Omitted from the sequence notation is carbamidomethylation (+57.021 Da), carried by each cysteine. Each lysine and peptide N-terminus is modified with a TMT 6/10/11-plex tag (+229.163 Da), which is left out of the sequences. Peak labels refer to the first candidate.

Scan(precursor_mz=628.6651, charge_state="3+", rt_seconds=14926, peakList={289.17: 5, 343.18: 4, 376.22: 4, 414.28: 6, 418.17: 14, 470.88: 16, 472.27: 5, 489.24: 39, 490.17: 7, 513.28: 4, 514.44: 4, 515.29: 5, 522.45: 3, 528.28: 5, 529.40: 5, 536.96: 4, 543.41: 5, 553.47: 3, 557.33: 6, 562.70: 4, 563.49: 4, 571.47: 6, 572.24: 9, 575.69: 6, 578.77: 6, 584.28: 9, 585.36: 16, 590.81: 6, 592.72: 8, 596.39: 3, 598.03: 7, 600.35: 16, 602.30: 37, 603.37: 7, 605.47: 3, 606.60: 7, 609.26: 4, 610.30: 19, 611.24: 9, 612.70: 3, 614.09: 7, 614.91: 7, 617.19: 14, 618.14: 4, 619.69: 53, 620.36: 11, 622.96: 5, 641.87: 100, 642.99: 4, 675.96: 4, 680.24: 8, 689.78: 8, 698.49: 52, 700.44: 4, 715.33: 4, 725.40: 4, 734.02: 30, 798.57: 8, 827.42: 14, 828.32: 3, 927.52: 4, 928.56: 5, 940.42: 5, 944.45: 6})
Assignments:
289.17: y2
418.17: y3
489.24: y4
602.30: y5
715.33: y6
944.45: y8
529.40: y9++
609.26: b3
680.24: b4
827.42: b5
940.42: b6
470.88: b6++
528.28: b7++
641.87: b9++
698.49: b10++
734.02: b11++
798.57: b12++
584.28: y5-H2O
585.36: b8++ or y5-NH3
490.17: y4 isotope
603.37: y5 isotope
828.32: b5 isotope
Proposed peptides:
* TFMAFLDNLLAENR (99%)
PTMs: only the fixed ones | Elemental formula: C82[13C]4H135N20[15N]O24S | Precursor mass error: -4.2 ppm | Intensity explained: 57% | Bond coverage: 10 of 13 | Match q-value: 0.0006 | Observed mass: 1882.973 Da

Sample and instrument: Species: Rattus norvegicus. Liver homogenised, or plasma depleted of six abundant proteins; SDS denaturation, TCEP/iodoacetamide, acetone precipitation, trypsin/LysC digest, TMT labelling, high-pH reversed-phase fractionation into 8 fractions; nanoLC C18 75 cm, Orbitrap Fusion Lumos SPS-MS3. Experimental condition: strain: Han Wistar (RjHan:WI); time: 12 weeks on diet; diet: CDAA and CSAA animals mixed in one TMT plex. Digestion enzyme: trypsin. Instrument: Orbitrap Fusion Lumos, CID. The fragment scans are low resolution (about ±0.5 m/z).